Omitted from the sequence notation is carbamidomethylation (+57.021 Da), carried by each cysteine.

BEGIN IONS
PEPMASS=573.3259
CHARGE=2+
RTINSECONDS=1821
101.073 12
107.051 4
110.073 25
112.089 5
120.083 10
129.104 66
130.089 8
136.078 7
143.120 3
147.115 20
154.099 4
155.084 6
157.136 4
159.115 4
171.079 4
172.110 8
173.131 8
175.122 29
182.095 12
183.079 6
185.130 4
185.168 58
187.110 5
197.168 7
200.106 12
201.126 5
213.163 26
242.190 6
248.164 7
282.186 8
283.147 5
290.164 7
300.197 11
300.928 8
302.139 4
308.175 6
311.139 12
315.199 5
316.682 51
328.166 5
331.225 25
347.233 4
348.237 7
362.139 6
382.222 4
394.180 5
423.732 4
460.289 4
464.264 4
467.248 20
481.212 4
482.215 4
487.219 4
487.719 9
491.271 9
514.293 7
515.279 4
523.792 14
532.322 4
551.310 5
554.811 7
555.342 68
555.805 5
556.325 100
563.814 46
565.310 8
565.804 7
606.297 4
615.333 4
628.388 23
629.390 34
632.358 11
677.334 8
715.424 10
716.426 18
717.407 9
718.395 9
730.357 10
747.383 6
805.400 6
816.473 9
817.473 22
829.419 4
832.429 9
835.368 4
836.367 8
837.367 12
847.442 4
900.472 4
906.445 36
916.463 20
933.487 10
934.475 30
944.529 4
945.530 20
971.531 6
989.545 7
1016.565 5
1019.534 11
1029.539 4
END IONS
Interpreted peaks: 185.17 (a2) | 316.68 (y5++) | 175.12 (y1) | 213.16 (b2) | 331.23 (y2) | 467.25 (y8++) | 916.46 (y8-NH3) | 523.79 (y9++) | 632.36 (y5) | 300.20 (b3) | 933.49 (y8) | 730.36 (y6-NH3) | 282.19 (b3-H2O) | 514.29 (b5) | 747.38 (y6) | 971.53 (b9) | 112.09 (imm R-NH3) | 515.28 (y9-NH3++) | 302.14 (int. SVD) | 423.73 (y7++) | 1029.54 (y9-NH3)
Assignment: VLSVDTAERR, high, 99%
Modifications: none
Molecular formula: C47H84N16O17
Calculated monoisotopic mass: 1144.6200 Da
Backbone bonds with an ion: 7 of 9
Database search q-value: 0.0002
Species: Brochothrix thermosphacta
Stretches of unproven order: T6-E8
Looks chimeric with: KITQADGWTK/2 at m/z 574.32, with 147.12 (y1) | 242.19 (b2) | 248.16 (y2) | 491.27 (y4) | 606.30 (y5) | 677.33 (y6) | 805.40 (y7) | 900.47 (b8) | 906.45 (y8) | 1019.53 (y9)

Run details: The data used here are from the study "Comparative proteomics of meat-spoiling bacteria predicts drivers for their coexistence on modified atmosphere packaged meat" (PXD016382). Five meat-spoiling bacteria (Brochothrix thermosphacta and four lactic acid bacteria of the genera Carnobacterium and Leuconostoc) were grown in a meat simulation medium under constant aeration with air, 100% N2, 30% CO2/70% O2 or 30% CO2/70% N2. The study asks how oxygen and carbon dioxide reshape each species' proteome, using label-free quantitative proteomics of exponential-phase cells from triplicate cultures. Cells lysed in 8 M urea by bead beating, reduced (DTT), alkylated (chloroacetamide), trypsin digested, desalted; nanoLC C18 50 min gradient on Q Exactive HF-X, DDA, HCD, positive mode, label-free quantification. The sample: material: bacterial cells; medium: meat simulation medium; time: exponential growth phase. Peptides were generated by digestion with trypsin. Fragmentation by HCD; spectra measured on Q Exactive HF-X.